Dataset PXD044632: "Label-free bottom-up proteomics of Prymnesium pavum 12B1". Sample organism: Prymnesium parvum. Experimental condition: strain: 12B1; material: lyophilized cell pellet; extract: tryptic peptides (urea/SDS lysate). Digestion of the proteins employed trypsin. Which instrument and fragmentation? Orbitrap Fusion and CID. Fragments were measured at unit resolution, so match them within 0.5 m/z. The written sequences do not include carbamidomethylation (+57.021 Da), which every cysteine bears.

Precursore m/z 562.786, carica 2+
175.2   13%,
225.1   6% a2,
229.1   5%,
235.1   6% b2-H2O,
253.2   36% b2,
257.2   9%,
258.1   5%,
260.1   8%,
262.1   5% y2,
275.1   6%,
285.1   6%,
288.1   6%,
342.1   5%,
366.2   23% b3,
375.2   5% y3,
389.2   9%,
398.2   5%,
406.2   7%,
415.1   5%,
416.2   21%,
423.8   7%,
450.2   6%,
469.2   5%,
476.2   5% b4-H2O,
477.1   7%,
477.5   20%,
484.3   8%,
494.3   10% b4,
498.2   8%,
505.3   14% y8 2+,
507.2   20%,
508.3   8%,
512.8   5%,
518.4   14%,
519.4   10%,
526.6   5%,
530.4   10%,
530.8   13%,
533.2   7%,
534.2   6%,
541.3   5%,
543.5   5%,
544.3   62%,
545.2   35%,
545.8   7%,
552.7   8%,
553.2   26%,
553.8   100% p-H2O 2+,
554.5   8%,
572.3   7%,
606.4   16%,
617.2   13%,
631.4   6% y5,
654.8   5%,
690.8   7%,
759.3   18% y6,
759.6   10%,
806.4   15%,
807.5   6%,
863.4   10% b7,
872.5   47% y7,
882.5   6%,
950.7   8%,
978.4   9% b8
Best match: DHLQQQLDK 99%
Elemental formula: C47H77N15O17
Intensity explained: 37%
Source protein: Ras-related GTP-binding protein (AB1Y20_012137, A0AB34IQE8)
Residues the ladder does not order: none